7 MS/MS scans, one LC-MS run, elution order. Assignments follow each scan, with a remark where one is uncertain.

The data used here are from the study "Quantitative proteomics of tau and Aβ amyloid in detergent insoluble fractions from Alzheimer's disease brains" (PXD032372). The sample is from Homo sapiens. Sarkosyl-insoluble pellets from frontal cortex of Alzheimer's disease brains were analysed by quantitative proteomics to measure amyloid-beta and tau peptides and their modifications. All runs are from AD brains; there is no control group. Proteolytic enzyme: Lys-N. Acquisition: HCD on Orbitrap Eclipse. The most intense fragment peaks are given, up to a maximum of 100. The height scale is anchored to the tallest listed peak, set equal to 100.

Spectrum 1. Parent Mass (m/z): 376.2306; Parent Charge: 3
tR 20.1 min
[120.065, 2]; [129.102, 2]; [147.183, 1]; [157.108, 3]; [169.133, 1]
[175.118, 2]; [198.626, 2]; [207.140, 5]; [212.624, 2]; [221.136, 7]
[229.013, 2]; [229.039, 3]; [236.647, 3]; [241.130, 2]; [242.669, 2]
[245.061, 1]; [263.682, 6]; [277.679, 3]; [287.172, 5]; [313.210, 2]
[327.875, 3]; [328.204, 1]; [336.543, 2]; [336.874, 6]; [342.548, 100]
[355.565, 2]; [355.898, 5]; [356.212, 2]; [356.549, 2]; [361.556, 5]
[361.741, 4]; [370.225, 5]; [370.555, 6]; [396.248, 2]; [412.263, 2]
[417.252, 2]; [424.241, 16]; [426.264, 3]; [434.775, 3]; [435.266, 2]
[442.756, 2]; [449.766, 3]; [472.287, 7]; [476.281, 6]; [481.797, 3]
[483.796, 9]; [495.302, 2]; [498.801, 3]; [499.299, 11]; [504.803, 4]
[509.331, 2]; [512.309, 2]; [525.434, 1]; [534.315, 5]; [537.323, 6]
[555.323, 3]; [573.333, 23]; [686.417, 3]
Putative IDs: {"RRQLPVTRT": "99%"}
Calculated mass: 1125.6731 Da | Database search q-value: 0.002
Marked peaks: 120.07 y1; 157.11 b2++; 212.62 b3-NH3++; 221.14 b3++; 277.68 b4++; 287.17 y5++; 313.21 b2; 370.23 prec-H2O+++; 370.56 prec-NH3+++; 417.25 b7-H2O++; 424.24 b3-NH3; 426.26 b7++; 476.28 y4; 495.30 b8-H2O++; 537.32 b4-NH3; 555.32 y5-H2O; 573.33 y5; 686.42 y6

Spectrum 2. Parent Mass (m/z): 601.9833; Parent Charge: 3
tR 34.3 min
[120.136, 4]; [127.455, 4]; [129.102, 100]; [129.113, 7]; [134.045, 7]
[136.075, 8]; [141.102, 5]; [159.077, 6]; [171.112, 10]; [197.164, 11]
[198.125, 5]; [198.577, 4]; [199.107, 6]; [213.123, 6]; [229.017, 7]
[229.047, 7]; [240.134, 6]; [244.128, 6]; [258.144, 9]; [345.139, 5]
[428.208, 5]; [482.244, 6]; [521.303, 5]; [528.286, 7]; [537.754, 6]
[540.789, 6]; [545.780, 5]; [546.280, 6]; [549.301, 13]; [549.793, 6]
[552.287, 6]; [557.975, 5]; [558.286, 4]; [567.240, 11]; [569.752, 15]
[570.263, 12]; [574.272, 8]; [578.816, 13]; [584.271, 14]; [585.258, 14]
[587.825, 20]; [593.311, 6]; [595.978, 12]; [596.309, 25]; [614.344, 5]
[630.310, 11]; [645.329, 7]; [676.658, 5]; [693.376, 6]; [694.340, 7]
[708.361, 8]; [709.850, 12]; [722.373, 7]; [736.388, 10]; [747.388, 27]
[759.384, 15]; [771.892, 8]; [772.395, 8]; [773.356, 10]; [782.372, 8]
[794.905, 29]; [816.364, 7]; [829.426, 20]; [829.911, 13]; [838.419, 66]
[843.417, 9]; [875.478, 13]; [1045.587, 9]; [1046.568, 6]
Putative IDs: {"KSAVEDEGLKGK[Dimethyl]ISEAD": "80%", "something unlisted": "20%"}
Marked peaks: 134.05 y1; 159.08 int. SA; 171.11 int. AV; 198.13 b2-H2O; 199.11 b2-NH3; 258.14 b5++; 578.82 y11-H2O++; 587.83 y11++; 595.98 prec-H2O+++; 596.31 prec-NH3+++; 630.31 b6; 645.33 y12++; 709.85 y13++; 747.39 y7; 759.38 y14++; 794.91 y15++; 816.36 b8; 829.43 y16-H2O++; 829.91 y16-NH3++; 838.42 y16++; 875.48 y8; 1045.59 y10

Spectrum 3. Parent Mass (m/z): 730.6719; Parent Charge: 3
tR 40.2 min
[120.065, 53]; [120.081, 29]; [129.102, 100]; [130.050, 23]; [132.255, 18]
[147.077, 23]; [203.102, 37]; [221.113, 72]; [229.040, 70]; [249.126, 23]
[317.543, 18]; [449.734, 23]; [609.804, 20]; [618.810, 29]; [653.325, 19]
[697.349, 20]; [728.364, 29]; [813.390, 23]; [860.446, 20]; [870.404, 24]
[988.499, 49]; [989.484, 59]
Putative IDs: {"KTKSEN[Deamidated]GLEFTSSGSANTETT": "80%", "something unlisted": "20%"}
Marked peaks: 120.07 y1; 120.08 imm(F); 203.10 y2-H2O; 221.11 y2; 249.13 int. FT; 609.80 b11-H2O++; 618.81 b11++; 653.33 b12-H2O++; 728.36 b7-H2O; 813.39 b16++; 870.40 b17++; 988.50 b9

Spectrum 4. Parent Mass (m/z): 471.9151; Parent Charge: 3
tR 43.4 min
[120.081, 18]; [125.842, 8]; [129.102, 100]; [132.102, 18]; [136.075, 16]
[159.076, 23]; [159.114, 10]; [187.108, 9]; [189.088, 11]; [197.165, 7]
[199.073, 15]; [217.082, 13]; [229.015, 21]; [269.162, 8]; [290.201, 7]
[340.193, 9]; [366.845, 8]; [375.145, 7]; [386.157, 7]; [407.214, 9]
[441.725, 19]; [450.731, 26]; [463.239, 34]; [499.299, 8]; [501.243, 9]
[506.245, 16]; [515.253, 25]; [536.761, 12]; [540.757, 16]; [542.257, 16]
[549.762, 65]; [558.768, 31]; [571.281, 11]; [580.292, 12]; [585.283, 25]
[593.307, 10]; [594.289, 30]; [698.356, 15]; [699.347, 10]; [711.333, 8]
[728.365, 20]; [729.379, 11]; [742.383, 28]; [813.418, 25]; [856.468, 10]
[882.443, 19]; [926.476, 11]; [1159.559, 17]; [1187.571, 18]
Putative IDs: no confident match

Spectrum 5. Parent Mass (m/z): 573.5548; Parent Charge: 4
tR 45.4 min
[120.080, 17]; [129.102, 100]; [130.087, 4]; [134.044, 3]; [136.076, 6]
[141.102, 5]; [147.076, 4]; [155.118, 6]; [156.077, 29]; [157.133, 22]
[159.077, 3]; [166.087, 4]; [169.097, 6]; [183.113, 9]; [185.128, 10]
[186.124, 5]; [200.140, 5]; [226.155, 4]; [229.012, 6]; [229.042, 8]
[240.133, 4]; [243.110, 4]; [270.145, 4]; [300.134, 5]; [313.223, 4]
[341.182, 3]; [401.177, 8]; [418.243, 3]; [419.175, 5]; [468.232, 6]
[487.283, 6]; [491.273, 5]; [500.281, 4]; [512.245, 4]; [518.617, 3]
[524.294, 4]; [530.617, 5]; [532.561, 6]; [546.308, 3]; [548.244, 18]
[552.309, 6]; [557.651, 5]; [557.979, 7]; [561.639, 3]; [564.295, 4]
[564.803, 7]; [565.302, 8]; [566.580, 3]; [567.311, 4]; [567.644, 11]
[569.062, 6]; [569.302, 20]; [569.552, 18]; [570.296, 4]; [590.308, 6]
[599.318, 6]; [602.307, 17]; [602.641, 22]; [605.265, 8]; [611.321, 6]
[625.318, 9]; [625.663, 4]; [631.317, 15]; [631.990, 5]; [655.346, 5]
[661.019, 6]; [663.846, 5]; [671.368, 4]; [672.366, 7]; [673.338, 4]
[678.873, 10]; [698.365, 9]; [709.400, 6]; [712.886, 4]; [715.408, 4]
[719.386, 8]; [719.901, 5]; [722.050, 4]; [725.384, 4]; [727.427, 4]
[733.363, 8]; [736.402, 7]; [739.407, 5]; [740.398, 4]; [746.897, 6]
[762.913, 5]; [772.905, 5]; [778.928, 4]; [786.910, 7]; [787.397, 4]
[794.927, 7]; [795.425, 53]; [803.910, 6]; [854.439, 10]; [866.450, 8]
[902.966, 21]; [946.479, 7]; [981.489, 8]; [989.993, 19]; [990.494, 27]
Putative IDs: {"KAISSPTVSRLTDTTK[Carbamidomethyl]FTGSH": "75%", "something unlisted": "25%"}
Marked peaks: 120.08 imm(F); 156.08 y1; 183.11 b2-NH3; 200.14 b2; 243.11 y2; 300.13 y3; 313.22 b3; 401.18 y4; 419.18 int. TDTT; 468.23 y8++; 487.28 b5; 548.24 y5; 567.31 b6-NH3; 569.06 prec-H2O++++; 569.30 prec-NH3++++; 569.55 prec-NH3++++ isotope; 602.31 y16+++; 602.64 y16+++ isotope; 631.32 y17+++; 678.87 b13++; 733.36 y6; 803.91 y14++; 854.44 y15++; 902.97 y16++; 946.48 y17++; 981.49 y18-NH3++; 989.99 y18++; 990.49 y18++ isotope

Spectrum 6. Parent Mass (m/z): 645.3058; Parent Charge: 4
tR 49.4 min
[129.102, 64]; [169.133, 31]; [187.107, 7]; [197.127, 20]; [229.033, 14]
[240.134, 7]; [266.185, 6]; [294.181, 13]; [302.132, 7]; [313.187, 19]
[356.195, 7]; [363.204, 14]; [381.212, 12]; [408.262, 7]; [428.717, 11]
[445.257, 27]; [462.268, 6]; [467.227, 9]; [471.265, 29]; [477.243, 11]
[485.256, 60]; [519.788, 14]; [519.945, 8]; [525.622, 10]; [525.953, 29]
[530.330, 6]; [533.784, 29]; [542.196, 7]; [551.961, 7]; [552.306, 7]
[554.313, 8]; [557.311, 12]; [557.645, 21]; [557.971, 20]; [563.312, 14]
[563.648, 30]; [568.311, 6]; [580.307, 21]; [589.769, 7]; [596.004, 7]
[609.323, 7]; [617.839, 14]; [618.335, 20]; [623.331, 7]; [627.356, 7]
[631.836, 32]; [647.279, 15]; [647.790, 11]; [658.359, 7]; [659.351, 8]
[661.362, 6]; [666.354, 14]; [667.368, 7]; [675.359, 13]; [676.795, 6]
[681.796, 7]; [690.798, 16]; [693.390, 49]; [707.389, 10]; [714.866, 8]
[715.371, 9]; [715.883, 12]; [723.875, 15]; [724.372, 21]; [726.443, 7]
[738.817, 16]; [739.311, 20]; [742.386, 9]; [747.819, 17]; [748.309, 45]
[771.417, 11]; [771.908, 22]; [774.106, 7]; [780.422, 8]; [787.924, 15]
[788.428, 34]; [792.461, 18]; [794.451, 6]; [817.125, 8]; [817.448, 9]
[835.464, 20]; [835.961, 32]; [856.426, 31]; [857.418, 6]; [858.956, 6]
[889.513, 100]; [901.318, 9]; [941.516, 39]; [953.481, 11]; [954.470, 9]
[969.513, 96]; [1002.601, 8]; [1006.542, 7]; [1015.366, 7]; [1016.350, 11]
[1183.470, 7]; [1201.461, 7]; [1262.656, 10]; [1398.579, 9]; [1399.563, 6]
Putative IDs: {"KRLNDN[Deamidated]GGLPPVSVDTEESHDSNP": "85%", "something unlisted": "15%"}
Calculated mass: 2577.1943 Da | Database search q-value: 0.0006 | Taxon: Homo sapiens
Marked peaks: 294.18 int. PPV; 302.13 int. SVD; 356.20 b10+++; 381.21 int. PPVS; 428.72 b8++; 485.26 b9++; 533.78 b10++; 623.33 b12-NH3++; 627.36 b5; 631.84 b12++; 666.35 b13-H2O++; 675.36 b13++; 715.88 b14-H2O++; 724.37 b6-H2O; 742.39 b6; 747.82 y14-H2O++; 748.31 y14-NH3++; 856.43 b8; 941.52 a9; 953.48 b18-NH3++; 969.51 b9; 1398.58 y13-NH3

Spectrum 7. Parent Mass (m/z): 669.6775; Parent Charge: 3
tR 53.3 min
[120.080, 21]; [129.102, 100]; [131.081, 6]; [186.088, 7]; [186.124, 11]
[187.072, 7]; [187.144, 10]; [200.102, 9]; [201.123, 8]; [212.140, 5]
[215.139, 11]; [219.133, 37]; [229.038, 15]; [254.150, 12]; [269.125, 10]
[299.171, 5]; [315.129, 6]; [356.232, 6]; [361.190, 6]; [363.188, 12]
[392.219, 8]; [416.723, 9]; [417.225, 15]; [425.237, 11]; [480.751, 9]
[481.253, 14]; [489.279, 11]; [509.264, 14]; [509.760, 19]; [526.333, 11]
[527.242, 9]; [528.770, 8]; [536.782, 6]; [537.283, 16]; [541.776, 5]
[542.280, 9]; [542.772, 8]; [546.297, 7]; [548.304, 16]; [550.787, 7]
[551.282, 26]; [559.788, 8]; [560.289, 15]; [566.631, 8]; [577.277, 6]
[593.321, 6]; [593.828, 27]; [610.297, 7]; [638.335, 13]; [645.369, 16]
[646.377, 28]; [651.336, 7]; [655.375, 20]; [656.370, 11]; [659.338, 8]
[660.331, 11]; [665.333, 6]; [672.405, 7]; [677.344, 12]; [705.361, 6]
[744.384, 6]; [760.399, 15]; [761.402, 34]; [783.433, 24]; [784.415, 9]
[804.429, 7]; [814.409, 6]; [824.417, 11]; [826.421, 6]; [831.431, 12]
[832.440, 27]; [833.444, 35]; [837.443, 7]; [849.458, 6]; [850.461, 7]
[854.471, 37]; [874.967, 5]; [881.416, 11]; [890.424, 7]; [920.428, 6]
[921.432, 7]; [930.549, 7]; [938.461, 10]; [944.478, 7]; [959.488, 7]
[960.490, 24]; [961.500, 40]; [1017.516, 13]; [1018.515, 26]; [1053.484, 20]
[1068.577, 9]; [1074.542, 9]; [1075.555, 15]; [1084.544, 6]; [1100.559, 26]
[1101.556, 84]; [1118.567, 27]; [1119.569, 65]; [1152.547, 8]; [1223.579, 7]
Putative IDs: {"KVQGLEQAVDNFEGKKTD via the M+1 peak": "99%"}
Calculated mass: 2005.0116 Da | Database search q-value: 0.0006 | Taxon: Homo sapiens
Marked peaks: 120.08 imm(F); 356.23 b3; 363.19 y3; 392.22 b7++; 526.33 b5; 527.24 y9++; 548.30 y5; 655.38 b6; 659.34 y6-H2O; 660.33 y6-NH3; 665.33 b12++; 677.34 y6; 783.43 b7; 824.42 y7; 837.44 b8-NH3; 854.47 b8; 881.42 y16-NH3++; 921.43 y8-NH3; 938.46 y8; 1053.48 y9; 1068.58 b10; 1152.55 y10; 1223.58 y11